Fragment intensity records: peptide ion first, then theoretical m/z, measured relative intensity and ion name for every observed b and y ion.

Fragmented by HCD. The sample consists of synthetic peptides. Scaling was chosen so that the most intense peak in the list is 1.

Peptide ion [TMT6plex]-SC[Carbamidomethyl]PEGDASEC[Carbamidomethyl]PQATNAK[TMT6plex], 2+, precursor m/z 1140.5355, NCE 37
317.202 ... 0.54 [b1]
376.276 ... 0.55 [y1]
447.313 ... 0.48 [y2]
477.233 ... 0.75 [b2]
561.356 ... 0.48 [y3]
662.403 ... 0.49 [y4]
703.328 ... 0.37 [b4]
733.441 ... 0.45 [y5]
861.499 ... 0.13 [y6]
875.377 ... 1.00 [b6]
946.414 ... 0.27 [b7]
958.552 ... 0.74 [y7]
1033.446 ... 0.15 [b8]
1118.583 ... 0.22 [y8]
1162.488 ... 0.31 [b9]
1322.519 ... 0.25 [b10]
1405.694 ... 0.21 [y11]

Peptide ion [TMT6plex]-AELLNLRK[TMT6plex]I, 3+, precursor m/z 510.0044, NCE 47
132.102 ... 0.02 [y1]
301.207 ... 0.24 [b1]
323.234 ... 0.03 [y3 2+]
379.776 ... 0.02 [y4 2+]
430.250 ... 1.00 [b2]
436.798 ... 0.02 [y5 2+]
489.360 ... 0.32 [y2]
493.340 ... 0.04 [y6 2+]
520.327 ... 0.04 [b7 2+]
543.334 ... 0.70 [b3]
549.882 ... 0.06 [y7 2+]
614.403 ... 0.03 [y8 2+]
656.418 ... 0.25 [b4]
770.461 ... 0.18 [b5]
872.588 ... 0.04 [y5]
883.545 ... 0.04 [b6]
985.672 ... 0.03 [y6]

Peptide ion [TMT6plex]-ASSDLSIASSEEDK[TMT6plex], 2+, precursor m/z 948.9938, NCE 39
301.207 ... 0.29 [b1]
376.276 ... 0.88 [y1]
388.239 ... 0.16 [b2]
475.271 ... 0.12 [b3]
491.303 ... 0.17 [y2]
590.298 ... 1.00 [b4]
620.345 ... 0.16 [y3]
703.382 ... 0.21 [b5]
749.388 ... 0.09 [y4]
790.414 ... 0.45 [b6]
836.420 ... 0.12 [y5]
903.498 ... 0.19 [b7]
923.452 ... 0.20 [y6]
974.536 ... 0.17 [b8]
994.489 ... 0.26 [y7]
1061.568 ... 0.08 [b9]
1107.573 ... 0.08 [y8]
1148.600 ... 0.04 [b10]
1194.605 ... 0.12 [y9]
1277.642 ... 0.04 [b11]
1307.689 ... 0.14 [y10]
1406.685 ... 0.03 [b12]
1422.716 ... 0.03 [y11]
1509.748 ... 0.03 [y12]
1521.712 ... 0.10 [b13]
1596.780 ... 0.04 [y13]

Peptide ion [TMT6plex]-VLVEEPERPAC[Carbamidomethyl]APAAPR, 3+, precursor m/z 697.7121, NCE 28
175.119 ... 0.07 [y1]
272.172 ... 0.05 [y2]
329.239 ... 0.22 [b1]
442.323 ... 0.09 [b2]
455.732 ... 0.06 [y9 2+]
511.299 ... 0.07 [y5]
533.782 ... 0.14 [y10 2+]
541.391 ... 0.13 [b3]
591.340 ... 0.27 [b8 2+]
646.830 ... 1.00 [y12 2+]
670.434 ... 0.49 [b4]
711.351 ... 0.63 [y13 2+]
775.873 ... 0.07 [y14 2+]
790.919 ... 0.13 [b12 2+]
799.476 ... 0.65 [b5]
825.407 ... 0.14 [y15 2+]
874.964 ... 0.12 [b14 2+]
881.949 ... 0.33 [y16 2+]
910.456 ... 0.65 [y9]
1025.572 ... 0.06 [b7]

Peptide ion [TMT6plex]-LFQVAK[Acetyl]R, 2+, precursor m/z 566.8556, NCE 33
175.119 ... 0.95 [y1]
343.254 ... 0.78 [b1]
345.224 ... 0.05 [y2]
416.262 ... 0.13 [y3]
479.800 ... 0.07 [b6 2+]
490.323 ... 0.27 [b2]
515.330 ... 0.18 [y4]
618.381 ... 0.55 [b3]
643.389 ... 0.30 [y5]
717.450 ... 0.59 [b4]
788.487 ... 0.79 [b5]
790.457 ... 1.00 [y6]
958.592 ... 0.44 [b6]

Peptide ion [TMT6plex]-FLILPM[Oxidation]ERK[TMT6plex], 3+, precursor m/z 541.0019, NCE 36
266.692 ... 0.38 [y2 2+]
331.213 ... 0.27 [y3 2+]
376.276 ... 0.33 [y1]
377.239 ... 0.40 [b1]
404.731 ... 0.01 [y4 2+]
453.257 ... 0.05 [y5 2+]
490.323 ... 0.71 [b2]
509.799 ... 0.04 [y6 2+]
532.377 ... 0.05 [y2]
566.341 ... 0.06 [y7 2+]
603.407 ... 1.00 [b3]
622.884 ... 0.09 [y8 2+]
661.419 ... 0.01 [y3]
716.491 ... 0.65 [b4]
905.508 ... 0.05 [y5]
1018.592 ... 0.01 [y6]
1089.622 ... 0.01 [b7]
1244.760 ... 0.07 [y8]

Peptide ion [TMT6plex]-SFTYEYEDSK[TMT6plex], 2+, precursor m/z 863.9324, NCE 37
317.202 ... 0.51 [b1]
376.276 ... 0.25 [y1]
463.308 ... 1.00 [y2]
565.318 ... 0.42 [b3]
578.335 ... 0.27 [y3]
707.377 ... 0.21 [y4]
728.382 ... 0.24 [b4]
857.424 ... 0.46 [b5]
870.441 ... 0.21 [y5]
999.483 ... 0.17 [y6]
1020.488 ... 0.14 [b6]
1149.530 ... 0.09 [b7]
1162.547 ... 0.13 [y7]
1263.594 ... 0.09 [y8]
1264.557 ... 0.28 [b8]
1351.589 ... 0.03 [b9]
1410.663 ... 0.05 [y9]

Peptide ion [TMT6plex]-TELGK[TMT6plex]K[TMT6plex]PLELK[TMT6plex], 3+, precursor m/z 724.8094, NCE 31
331.218 ... 0.12 [b1]
376.276 ... 0.28 [y1]
460.260 ... 0.21 [b2]
489.360 ... 0.28 [y2]
494.316 ... 0.09 [b5 2+]
573.345 ... 0.07 [b3]
593.402 ... 0.16 [y6 2+]
618.402 ... 0.16 [y3]
672.945 ... 1.00 [b6 2+]
731.486 ... 0.05 [y4]
772.031 ... 0.05 [y7 2+]
778.013 ... 0.16 [b8 2+]
800.542 ... 0.25 [y8 2+]
828.539 ... 0.68 [y5]
842.534 ... 0.39 [b9 2+]
857.084 ... 0.28 [y9 2+]
899.076 ... 0.14 [b10 2+]
921.605 ... 0.19 [y10 2+]
987.624 ... 0.11 [b5]

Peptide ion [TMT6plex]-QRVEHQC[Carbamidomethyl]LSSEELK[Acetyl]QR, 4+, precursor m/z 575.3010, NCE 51
175.119 ... 0.47 [y1]
257.669 ... 0.16 [b2 2+]
293.838 ... 0.07 [b5 3+]
303.178 ... 0.28 [y2]
307.203 ... 0.04 [b3 2+]
336.524 ... 0.21 [b6 3+]
358.229 ... 0.19 [b1]
371.724 ... 0.83 [b4 2+]
440.254 ... 1.00 [b5 2+]
473.283 ... 0.46 [y3]
504.283 ... 0.73 [b6 2+]
514.330 ... 0.06 [b2]
584.298 ... 0.24 [b7 2+]
586.367 ... 0.33 [y4]
640.840 ... 0.05 [b8 2+]
715.410 ... 0.20 [y5]
742.441 ... 0.25 [b4]
844.452 ... 0.09 [y6]
879.500 ... 0.15 [b5]
931.484 ... 0.08 [y7]
1007.558 ... 0.05 [b6]
1018.516 ... 0.05 [y8]

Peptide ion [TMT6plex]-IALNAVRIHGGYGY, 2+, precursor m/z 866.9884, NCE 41
182.081 ... 0.06 [y1]
239.103 ... 0.08 [y2]
343.254 ... 1.00 [b1]
402.166 ... 0.04 [y3]
414.291 ... 0.72 [b2]
484.316 ... 0.15 [b7 2+]
527.375 ... 0.31 [b3]
609.388 ... 0.04 [b9 2+]
641.418 ... 0.46 [b4]
653.268 ... 0.39 [y6]
666.409 ... 0.07 [b11 2+]
712.456 ... 0.40 [b5]
766.352 ... 0.07 [y7]
776.451 ... 0.04 [b13 2+]
811.524 ... 0.20 [b6]
922.453 ... 0.08 [y8]
967.625 ... 0.04 [b7]
1021.521 ... 0.04 [y9]
1092.558 ... 0.08 [y10]
1206.601 ... 0.09 [y11]
1319.686 ... 0.08 [y12]
1390.723 ... 0.19 [y13]

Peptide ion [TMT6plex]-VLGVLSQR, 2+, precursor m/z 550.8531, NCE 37
175.119 ... 0.76 [y1]
303.178 ... 0.07 [y2]
329.239 ... 0.68 [b1]
390.210 ... 0.08 [y3]
442.323 ... 0.27 [b2]
499.344 ... 0.44 [b3]
503.294 ... 0.10 [y4]
598.413 ... 1.00 [b4]
602.362 ... 0.08 [y5]
659.383 ... 0.45 [y6]
711.497 ... 0.60 [b5]
772.468 ... 0.93 [y7]
798.529 ... 0.27 [b6]
926.587 ... 0.18 [b7]

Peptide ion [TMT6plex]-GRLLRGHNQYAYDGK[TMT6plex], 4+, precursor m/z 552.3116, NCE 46
222.150 ... 0.07 [b2 2+]
340.552 ... 0.08 [b7 3+]
376.276 ... 0.27 [y1]
378.567 ... 0.27 [b8 3+]
413.285 ... 0.05 [b5 2+]
421.253 ... 0.50 [b9 3+]
433.297 ... 1.00 [y2]
441.795 ... 0.04 [b6 2+]
443.293 ... 0.03 [b2]
475.607 ... 0.09 [b10 3+]
510.325 ... 0.11 [b7 2+]
548.324 ... 0.55 [y3]
567.346 ... 0.37 [b8 2+]
631.376 ... 0.26 [b9 2+]
711.387 ... 0.29 [y4]
712.907 ... 0.07 [b10 2+]
782.425 ... 0.13 [y5]
945.488 ... 0.03 [y6]

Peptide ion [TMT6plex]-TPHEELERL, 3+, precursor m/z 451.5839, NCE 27
132.102 ... 0.03 [y1]
265.668 ... 0.02 [y4 2+]
283.168 ... 1.00 [b3 2+]
288.203 ... 0.09 [y2]
331.218 ... 0.26 [b1]
347.690 ... 0.65 [b4 2+]
394.711 ... 0.03 [y6 2+]
412.211 ... 0.48 [b5 2+]
417.246 ... 0.22 [y3]
428.271 ... 0.09 [b2]
463.241 ... 0.03 [y7 2+]
468.753 ... 0.09 [b6 2+]
511.767 ... 0.11 [y8 2+]
530.330 ... 0.42 [y4]
533.274 ... 0.05 [b7 2+]
565.330 ... 0.29 [b3]
659.372 ... 0.57 [y5]
788.415 ... 0.79 [y6]
925.474 ... 0.03 [y7]